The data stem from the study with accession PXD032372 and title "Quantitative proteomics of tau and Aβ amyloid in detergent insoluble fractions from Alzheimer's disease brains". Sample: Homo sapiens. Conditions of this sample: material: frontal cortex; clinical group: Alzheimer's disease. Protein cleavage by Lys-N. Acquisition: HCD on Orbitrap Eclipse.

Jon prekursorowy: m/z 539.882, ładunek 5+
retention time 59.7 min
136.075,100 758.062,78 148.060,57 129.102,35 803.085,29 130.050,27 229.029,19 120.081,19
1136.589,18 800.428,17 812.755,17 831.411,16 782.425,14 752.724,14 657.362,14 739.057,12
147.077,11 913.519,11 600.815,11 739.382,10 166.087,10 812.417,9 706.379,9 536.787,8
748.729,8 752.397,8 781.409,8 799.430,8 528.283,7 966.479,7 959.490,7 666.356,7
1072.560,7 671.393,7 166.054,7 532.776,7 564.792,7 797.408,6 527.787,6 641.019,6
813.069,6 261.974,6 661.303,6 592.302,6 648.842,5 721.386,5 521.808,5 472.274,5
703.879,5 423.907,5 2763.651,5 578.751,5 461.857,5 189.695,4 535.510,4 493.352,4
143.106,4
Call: KLSRSNEKEQLQGLNDRFAGYIE
How sure: probable
Mods: none; Elemental formula: C116H187N35O39; Share of listed intensity explained: 54%; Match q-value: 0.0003; Taxon: Homo sapiens; Neutral mass: 2694.374 Da; Stretches of unproven order: K1-K8, G13-R17, F18-A19, Y21-I22
Assignments: 120.081 imm. F | 130.050 y1-H2O | 136.075 imm. Y | 148.060 y1 | 472.274 b8++ | 527.787 b9-H2O++ | 528.283 b9-NH3++ | 536.787 b9++ | 592.302 b10-NH3++ | 600.815 b10++ | 648.842 b11-NH3++ | 657.362 b11++ | 666.356 b17+++ | 721.386 b12++ | 739.057 b19+++ | 739.382 y13-H2O++ | 758.062 b20+++ | 812.417 y14++ | 1072.560 b9 | 1136.589 b20++